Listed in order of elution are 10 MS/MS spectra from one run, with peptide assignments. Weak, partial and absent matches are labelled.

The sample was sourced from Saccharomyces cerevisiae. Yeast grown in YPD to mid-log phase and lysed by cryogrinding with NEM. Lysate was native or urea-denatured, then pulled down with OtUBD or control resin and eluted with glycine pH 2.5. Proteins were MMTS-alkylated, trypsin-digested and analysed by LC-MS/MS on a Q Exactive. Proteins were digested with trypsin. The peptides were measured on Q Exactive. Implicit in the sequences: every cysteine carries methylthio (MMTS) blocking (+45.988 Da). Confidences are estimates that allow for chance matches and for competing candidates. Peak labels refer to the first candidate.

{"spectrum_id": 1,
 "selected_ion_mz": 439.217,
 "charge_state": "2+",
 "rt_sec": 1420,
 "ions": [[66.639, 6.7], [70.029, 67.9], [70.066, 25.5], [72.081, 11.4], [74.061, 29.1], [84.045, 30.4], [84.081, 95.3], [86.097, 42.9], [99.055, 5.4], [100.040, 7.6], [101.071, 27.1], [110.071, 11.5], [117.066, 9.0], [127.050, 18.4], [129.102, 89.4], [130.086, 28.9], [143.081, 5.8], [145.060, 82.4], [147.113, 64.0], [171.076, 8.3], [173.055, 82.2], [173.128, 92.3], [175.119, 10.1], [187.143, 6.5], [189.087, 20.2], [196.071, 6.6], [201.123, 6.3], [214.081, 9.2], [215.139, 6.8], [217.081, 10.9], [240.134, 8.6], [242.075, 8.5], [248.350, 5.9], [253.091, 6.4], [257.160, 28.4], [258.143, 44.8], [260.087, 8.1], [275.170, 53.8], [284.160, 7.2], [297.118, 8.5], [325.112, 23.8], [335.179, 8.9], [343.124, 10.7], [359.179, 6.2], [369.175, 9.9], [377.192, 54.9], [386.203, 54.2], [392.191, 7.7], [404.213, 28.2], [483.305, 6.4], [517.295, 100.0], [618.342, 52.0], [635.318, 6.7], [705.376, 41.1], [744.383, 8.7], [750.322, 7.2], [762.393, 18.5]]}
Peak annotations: -
Ranked matches: unidentified
Precursor neutral mass: 876.419 Da

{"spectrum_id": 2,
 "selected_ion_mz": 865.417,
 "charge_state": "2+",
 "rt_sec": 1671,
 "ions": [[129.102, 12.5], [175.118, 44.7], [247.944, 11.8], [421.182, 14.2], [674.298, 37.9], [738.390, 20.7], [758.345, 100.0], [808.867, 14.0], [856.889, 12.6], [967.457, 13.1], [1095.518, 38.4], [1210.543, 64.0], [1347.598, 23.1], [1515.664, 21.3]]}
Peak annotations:
y1: 175.118
y6: 738.390
y8: 967.457
y9: 1095.518
y10: 1210.543
y11: 1347.598
y11^2: 674.298
y13: 1515.664
y13^2: 758.345
y14^2: 808.867
p-NH3^2: 856.889
internal-PAHD: 421.182
Ranked matches:
1) ITPAHDQNDYNTGKR - almost certain
Molecular formula: C72H112N24O26
Calculated mass: 1728.8180 Da
Precursor neutral mass: 1728.819 Da

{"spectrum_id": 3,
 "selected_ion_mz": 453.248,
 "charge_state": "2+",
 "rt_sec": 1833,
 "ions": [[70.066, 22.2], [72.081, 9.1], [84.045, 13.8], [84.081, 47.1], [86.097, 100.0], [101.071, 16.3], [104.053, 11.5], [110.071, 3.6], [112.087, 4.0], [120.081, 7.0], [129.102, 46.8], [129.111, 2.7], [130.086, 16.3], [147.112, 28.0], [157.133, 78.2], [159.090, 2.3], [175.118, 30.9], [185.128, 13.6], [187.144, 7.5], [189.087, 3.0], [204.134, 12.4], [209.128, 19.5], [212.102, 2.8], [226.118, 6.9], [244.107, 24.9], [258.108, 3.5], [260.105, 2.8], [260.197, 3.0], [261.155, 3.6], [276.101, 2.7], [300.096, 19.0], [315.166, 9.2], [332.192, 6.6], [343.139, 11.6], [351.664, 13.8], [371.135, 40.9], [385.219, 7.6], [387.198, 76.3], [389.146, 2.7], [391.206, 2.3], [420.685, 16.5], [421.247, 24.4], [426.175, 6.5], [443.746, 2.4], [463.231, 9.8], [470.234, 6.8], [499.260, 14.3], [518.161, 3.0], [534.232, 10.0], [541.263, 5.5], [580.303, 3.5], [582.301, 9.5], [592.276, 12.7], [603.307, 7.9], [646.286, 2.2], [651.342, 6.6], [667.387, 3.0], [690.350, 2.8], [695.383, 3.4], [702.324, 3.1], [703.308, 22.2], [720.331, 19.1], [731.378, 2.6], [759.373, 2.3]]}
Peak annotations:
y1: 147.112
y2: 260.197
b3: 385.219
b4: 499.260
b5: 646.286
b6: 759.373
y1-H2O: 129.102
y1-NH3: 130.086
y6-H2O: 731.378
b5-CH4SO: 582.301
b6-CH4SO: 695.383
a1: 129.111
p-CH4SO^2: 421.247
imm. K-NH3: 84.081
imm. L/I: 86.097
imm. M: 104.053
imm. R-NH3: 112.087
Ranked matches:
1) RLDNM[Oxidation]LK - about even
Precursor neutral mass: 904.481 Da
Further peaks fit a co-eluting peptide: AIQEMQGK, 2+, precursor 452.73. Ions: b2 185.128, y2 204.134, y3 332.192, y4 463.231, y5 592.276, y6 720.331

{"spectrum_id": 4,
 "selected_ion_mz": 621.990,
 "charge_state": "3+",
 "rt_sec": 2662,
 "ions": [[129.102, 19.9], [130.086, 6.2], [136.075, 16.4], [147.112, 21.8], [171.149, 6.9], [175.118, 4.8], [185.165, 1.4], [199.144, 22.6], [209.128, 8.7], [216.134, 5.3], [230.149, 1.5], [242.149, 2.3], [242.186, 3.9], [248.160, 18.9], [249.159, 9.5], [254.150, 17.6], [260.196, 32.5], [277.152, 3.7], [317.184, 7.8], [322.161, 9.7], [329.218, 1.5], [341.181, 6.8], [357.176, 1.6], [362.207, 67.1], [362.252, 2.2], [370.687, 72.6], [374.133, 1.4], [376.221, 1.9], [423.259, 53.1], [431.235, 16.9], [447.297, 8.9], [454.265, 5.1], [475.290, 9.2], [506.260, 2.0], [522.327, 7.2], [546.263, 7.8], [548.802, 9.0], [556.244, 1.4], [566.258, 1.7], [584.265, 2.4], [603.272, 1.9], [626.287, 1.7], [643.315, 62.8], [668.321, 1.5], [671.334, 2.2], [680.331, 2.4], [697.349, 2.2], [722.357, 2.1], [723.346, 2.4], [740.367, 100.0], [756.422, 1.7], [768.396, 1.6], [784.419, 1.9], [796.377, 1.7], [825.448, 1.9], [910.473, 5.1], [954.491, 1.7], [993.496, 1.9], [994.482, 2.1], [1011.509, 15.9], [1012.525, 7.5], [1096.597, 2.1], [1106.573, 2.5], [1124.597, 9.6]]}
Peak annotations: -
Ranked matches: no confident match
Precursor neutral mass: 1862.948 Da

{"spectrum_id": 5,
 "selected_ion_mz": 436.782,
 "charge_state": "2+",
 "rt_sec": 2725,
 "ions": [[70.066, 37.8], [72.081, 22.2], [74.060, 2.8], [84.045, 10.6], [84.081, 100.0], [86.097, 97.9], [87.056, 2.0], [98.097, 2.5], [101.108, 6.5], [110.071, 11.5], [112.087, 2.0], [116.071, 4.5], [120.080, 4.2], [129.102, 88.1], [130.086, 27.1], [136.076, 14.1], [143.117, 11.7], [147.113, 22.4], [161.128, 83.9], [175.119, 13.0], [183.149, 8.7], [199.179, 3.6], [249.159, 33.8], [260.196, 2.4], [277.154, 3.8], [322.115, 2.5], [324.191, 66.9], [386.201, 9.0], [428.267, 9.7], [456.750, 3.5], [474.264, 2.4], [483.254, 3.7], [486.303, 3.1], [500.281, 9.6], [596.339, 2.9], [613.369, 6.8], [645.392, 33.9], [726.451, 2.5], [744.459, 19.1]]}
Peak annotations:
y1: 147.113
y2: 260.196
y6: 645.392
y7: 744.459
b5: 500.281
b6: 613.369
b7: 726.451
y1-H2O: 129.102
y1-NH3: 130.086
b5-NH3: 483.254
b6-NH3: 596.339
a1: 101.108
p-NH3^2: 428.267
internal-GTNL: 386.201
imm. V: 72.081
imm. T: 74.060
imm. K-NH3: 84.081
imm. L/I: 86.097
imm. N: 87.056
Ranked matches:
1) KVGTNLLK - highly likely
Molecular formula: C39H73N11O11
Calculated mass: 871.5491 Da
Precursor neutral mass: 871.549 Da

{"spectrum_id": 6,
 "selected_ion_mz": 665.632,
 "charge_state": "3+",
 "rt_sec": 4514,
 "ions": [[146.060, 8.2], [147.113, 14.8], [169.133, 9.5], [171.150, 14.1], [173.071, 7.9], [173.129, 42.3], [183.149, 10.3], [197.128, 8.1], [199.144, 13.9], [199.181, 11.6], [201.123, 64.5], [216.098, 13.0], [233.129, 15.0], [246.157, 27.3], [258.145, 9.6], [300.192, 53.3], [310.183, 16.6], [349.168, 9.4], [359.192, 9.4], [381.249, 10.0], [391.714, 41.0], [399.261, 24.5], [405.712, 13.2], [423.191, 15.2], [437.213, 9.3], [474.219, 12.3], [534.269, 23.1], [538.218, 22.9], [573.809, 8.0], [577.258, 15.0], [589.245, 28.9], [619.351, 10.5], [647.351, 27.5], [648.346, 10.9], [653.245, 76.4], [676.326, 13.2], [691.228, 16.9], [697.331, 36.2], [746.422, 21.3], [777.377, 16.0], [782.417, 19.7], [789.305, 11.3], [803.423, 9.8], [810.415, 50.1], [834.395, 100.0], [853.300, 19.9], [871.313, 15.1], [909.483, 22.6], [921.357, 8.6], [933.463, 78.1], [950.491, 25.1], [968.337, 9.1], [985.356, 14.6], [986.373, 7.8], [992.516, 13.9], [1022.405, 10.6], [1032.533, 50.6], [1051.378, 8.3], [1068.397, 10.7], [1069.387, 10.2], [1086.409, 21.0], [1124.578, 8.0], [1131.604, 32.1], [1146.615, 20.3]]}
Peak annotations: -
Ranked matches: not identified
Precursor neutral mass: 1993.874 Da

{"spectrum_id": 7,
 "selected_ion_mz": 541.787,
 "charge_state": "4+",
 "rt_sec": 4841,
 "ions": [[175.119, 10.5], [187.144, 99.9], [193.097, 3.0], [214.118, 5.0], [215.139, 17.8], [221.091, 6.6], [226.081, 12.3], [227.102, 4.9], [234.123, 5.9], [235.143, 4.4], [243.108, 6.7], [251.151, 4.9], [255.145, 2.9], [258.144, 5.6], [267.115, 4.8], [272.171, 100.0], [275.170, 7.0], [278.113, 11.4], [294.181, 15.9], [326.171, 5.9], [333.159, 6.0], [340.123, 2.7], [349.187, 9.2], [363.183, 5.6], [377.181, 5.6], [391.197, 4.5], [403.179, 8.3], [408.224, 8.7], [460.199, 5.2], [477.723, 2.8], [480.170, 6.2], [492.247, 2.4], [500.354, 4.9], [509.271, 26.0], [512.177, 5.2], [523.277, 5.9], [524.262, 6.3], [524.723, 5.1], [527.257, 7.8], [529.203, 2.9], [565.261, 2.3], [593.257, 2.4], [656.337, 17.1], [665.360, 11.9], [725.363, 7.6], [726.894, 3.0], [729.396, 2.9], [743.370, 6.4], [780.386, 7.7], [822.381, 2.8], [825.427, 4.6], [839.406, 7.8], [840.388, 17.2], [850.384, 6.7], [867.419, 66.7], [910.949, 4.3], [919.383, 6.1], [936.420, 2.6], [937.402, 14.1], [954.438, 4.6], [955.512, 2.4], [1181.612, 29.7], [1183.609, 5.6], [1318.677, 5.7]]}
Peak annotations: -
Ranked matches: no reliable match
Precursor neutral mass: 2163.119 Da

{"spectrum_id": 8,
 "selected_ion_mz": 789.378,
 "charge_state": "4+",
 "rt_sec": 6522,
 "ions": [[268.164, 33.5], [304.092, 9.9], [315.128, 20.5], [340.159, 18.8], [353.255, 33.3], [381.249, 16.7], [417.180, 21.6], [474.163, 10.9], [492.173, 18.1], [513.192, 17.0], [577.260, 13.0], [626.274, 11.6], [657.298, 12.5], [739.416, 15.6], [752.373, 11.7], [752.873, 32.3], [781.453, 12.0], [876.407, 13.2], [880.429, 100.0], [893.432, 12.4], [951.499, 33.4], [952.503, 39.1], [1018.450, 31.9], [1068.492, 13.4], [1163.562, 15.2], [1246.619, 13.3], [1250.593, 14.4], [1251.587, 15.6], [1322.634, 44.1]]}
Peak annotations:
y6: 739.416
y8: 951.499
y11: 1246.619
y14^2: 752.373
y19^2: 1018.450
b3: 268.164
b4: 381.249
b9: 893.432
b9-NH3: 876.407
a4: 353.255
internal-PDDAN: 513.192
internal-PDDANI: 626.274
y8 M+1: 952.503
Ranked matches:
1) GPLLPDDANIISNDTDGAEASHPDHQVLSR - highly likely
Molecular formula: C132H208N40O50
Calculated mass: 3153.4963 Da
Precursor neutral mass: 3153.483 Da

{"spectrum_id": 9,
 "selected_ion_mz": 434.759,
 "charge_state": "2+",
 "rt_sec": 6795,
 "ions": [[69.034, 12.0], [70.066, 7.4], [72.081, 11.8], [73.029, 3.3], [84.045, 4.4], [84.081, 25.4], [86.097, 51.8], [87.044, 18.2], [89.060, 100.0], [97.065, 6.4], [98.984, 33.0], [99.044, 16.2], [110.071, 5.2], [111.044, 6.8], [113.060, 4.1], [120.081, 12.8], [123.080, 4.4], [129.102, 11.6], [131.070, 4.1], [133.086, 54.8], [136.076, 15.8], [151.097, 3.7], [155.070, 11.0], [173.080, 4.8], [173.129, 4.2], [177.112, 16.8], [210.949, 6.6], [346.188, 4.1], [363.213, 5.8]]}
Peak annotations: -
Ranked matches: unknown
Precursor neutral mass: 867.503 Da

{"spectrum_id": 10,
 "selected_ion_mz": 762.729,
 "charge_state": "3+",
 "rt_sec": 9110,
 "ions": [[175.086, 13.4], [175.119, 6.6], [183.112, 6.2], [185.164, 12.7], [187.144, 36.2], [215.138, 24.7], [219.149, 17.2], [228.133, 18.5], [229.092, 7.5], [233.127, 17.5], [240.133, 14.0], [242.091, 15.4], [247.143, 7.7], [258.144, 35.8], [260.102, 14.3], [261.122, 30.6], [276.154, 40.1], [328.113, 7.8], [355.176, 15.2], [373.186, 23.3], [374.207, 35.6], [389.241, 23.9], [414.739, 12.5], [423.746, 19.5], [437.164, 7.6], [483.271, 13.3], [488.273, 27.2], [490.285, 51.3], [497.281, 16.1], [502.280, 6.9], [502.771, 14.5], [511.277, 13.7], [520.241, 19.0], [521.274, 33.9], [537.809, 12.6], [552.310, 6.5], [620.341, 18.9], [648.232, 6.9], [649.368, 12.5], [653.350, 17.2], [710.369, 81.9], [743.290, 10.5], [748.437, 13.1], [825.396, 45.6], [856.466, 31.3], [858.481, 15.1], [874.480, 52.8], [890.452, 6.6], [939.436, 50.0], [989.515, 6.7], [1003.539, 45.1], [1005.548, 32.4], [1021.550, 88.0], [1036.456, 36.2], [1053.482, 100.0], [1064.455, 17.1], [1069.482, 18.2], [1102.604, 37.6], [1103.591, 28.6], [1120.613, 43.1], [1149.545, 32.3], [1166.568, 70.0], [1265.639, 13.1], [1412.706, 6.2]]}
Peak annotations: -
Ranked matches: no confident match
Precursor neutral mass: 2285.165 Da